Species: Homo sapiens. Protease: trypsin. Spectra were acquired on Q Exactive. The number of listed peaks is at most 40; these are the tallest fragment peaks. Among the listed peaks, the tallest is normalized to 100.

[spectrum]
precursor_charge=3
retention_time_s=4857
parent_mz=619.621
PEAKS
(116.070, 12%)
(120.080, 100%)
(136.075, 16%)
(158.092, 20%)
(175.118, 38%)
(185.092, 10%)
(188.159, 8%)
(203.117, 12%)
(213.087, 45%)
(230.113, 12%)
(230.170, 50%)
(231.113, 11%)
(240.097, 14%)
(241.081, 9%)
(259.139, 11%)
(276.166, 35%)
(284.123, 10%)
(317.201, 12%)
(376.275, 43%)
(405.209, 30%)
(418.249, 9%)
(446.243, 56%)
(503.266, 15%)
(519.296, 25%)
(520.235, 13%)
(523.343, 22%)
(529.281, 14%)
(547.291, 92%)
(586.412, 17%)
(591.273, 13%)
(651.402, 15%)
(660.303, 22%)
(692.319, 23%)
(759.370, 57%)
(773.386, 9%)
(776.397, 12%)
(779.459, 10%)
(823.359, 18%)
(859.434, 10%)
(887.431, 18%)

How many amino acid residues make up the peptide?
14 residues.

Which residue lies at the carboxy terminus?
R, arginine.

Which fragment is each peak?
immonium F = 120.080, y1-NH3 = 158.092, y1 = 175.118, internal PD-CO = 185.092, internal PD = 213.087, tag ion = 230.170, y2-NH3 = 259.139, y2 = 276.166, b1 = 317.201, y3 = 405.209, a2 = 418.249, b2 = 446.243, a3 = 519.296, y4 = 520.235, b3-H2O = 529.281, b3 = 547.291, y5 = 591.273, y6 = 692.319, b5 = 759.370, y7 = 823.359, a6 = 859.434, b6 = 887.431

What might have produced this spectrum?
[TMT6plex]-SETPDQFMTADETR
ID confidence: 0.99

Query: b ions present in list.
b1, b2, b3, b5 and b6.

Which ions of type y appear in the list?
y1, y2, y3, y4, y5, y6 and y7.